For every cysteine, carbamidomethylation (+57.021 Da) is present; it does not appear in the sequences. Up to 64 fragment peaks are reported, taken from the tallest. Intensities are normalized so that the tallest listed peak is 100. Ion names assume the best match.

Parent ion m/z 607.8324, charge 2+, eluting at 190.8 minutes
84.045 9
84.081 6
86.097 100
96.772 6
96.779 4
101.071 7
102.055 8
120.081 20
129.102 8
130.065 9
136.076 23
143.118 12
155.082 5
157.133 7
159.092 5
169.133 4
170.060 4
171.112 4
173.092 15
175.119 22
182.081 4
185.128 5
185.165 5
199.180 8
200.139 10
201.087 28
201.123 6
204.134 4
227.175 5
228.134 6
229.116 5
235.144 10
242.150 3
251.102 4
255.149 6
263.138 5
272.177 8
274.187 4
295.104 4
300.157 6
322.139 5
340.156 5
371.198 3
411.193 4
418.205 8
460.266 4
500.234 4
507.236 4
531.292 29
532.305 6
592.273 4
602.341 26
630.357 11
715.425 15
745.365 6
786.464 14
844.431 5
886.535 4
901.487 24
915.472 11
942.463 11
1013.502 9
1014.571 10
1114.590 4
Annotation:
mz,ion
84.045,Imm-E-H2O
86.097,Imm-L/I
102.055,Imm-E
157.133,int AL-CO
159.092,Imm-W
173.092,a2
175.119,y1
185.128,int AL
201.087,b2
201.123,int ID-CO
229.116,int ID
274.187,y2
300.157,int IDA
460.266,y3
500.234,b5
602.341,y5
715.425,y6
786.464,y7
901.487,y8
1014.571,y9
Top hit: AEIDALAAWVR
ID confidence: very high
Mods: none
Calculated mass: 1213.6455 Da
Mass error: +3.9 ppm
Explained intensity: 50%
Cleavages seen: 8 of 10
Neutral mass: 1213.650 Da
Order not fixed by the main ion series: A1-E2

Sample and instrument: Sample conditions: organism: Synechococcus; treatment: cyanophage infection. Digest: trypsin. Spectra were recorded on Q Exactive using HCD fragmentation.